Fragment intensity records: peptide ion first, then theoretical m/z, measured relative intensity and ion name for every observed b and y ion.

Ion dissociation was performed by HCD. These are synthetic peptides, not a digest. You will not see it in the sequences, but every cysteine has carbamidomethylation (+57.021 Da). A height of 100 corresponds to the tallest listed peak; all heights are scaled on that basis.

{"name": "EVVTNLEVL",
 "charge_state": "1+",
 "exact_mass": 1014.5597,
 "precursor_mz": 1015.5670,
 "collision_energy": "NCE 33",
 "peak_list": {"132.102": [5, "y1"], "229.118": [100, "b2"], "231.170": [8, "y2"], "328.187": [52, "b3"], "360.213": [2, "y3"], "429.234": [23, "b4"], "473.297": [2, "y4"], "543.277": [20, "b5"], "656.361": [54, "b6"], "785.404": [14, "b7"], "884.472": [2, "b8"]}}

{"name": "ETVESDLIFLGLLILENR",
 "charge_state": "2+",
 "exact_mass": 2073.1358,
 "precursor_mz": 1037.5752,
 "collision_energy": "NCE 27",
 "peak_list": {"175.119": [7, "y1"], "231.098": [1, "b2"], "289.162": [10, "y2"], "330.166": [6, "b3"], "418.204": [13, "y3"], "459.209": [5, "b4"], "531.289": [26, "y4"], "546.241": [1, "b5"], "644.373": [21, "y5"], "661.268": [9, "b6"], "757.457": [19, "y6"], "774.352": [14, "b7"], "870.541": [14, "y7"], "887.436": [10, "b8"], "927.562": [81, "y8"], "1034.504": [9, "b9"], "1040.646": [39, "y9"], "1147.588": [3, "b10"], "1187.715": [100, "y10"], "1204.610": [2, "b11"], "1300.799": [40, "y11"], "1317.694": [4, "b12"], "1413.883": [10, "y12"], "1430.778": [2, "b13"], "1528.910": [10, "y13"], "1615.942": [16, "y14"], "1744.984": [7, "y15"]}}

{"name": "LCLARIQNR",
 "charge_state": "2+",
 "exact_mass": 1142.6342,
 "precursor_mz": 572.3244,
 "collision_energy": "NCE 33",
 "peak_list": {"175.119": [100, "y1"], "274.122": [100, "b2"], "530.305": [33, "y4"], "969.530": [33, "b8"]}}

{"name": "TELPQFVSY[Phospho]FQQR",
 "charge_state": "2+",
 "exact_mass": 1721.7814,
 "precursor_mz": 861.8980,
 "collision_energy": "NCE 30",
 "peak_list": {"175.119": [7, "y1"], "231.098": [50, "b2"], "303.178": [6, "y2"], "344.182": [7, "b3"], "431.236": [5, "y3"], "504.221": [2, "y7++"], "569.293": [2, "b5"], "578.305": [11, "y4"], "641.784": [2, "y9++"], "690.311": [100, "y10++"], "716.361": [3, "b6"], "746.853": [14, "y11++"], "815.430": [2, "b7"], "821.334": [12, "y5"], "908.366": [73, "y6"], "1007.435": [56, "y7"], "1154.503": [65, "y8"], "1282.562": [3, "y9"], "1379.614": [38, "y10"], "1492.698": [1, "y11"]}}

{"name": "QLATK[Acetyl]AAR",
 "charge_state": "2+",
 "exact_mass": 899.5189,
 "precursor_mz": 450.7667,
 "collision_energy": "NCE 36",
 "peak_list": {"175.119": [22, "y1"], "242.150": [7, "b2"], "246.156": [11, "y2"], "294.677": [8, "y5++"], "313.187": [5, "b3"], "317.193": [34, "y3"], "414.235": [6, "b4"], "487.299": [35, "y4"], "588.346": [43, "y5"], "659.383": [100, "y6"], "772.468": [10, "y7"]}}

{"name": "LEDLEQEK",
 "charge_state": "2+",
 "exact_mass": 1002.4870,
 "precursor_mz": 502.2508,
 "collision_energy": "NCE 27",
 "peak_list": {"147.113": [2, "y1"], "243.134": [35, "b2"], "276.155": [3, "y2"], "358.161": [12, "b3"], "404.214": [5, "y3"], "533.257": [11, "y4"], "646.341": [13, "y5"], "761.368": [100, "y6"], "890.410": [35, "y7"]}}

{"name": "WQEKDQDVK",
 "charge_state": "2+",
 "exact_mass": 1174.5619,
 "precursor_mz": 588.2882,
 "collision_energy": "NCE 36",
 "peak_list": {"147.113": [100, "y1"], "246.181": [86, "y2"], "315.145": [23, "b2"], "489.267": [29, "y4"], "604.294": [37, "y5"], "732.389": [28, "y6"], "861.431": [48, "y7"], "930.395": [8, "b7"]}}

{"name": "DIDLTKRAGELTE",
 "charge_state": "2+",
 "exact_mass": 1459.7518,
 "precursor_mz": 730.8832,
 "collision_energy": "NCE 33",
 "peak_list": {"148.060": [25, "y1"], "229.118": [62, "b2"], "249.108": [53, "y2"], "344.145": [100, "b3"], "362.192": [5, "y3"], "452.248": [1, "y8++"], "457.229": [9, "b4"], "502.772": [6, "y9++"], "550.291": [18, "b10++"], "558.277": [6, "b5"], "559.314": [22, "y10++"], "606.833": [13, "b11++"], "616.828": [35, "y11++"], "619.293": [1, "y6"], "657.357": [9, "b12++"], "673.370": [19, "y12++"], "775.394": [19, "y7"], "842.473": [6, "b7"], "903.489": [25, "y8"], "913.510": [3, "b8"], "1004.537": [43, "y9"], "1099.574": [18, "b10"], "1117.621": [15, "y10"], "1212.658": [10, "b11"], "1232.648": [34, "y11"], "1313.706": [1, "b12"]}}

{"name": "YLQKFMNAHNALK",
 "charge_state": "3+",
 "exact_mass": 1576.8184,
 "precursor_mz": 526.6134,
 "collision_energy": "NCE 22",
 "peak_list": {"147.113": [17, "y1"], "277.155": [28, "b2"], "405.213": [6, "b3"], "498.752": [11, "b8++"], "523.266": [11, "y9++"], "582.336": [11, "y5"], "587.313": [28, "y10++"], "651.343": [100, "y11++"], "659.822": [17, "b11++"], "707.885": [22, "y12++"], "716.364": [22, "b12++"]}}

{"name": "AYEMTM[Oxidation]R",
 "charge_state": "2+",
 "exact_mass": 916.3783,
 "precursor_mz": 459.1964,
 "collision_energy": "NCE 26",
 "peak_list": {"175.119": [3, "y1"], "235.108": [39, "b2"], "322.154": [3, "y2"], "364.150": [9, "b3"], "423.202": [17, "y3"], "423.678": [10, "y6++"], "554.242": [41, "y4"], "683.285": [100, "y5"], "846.348": [4, "y6"]}}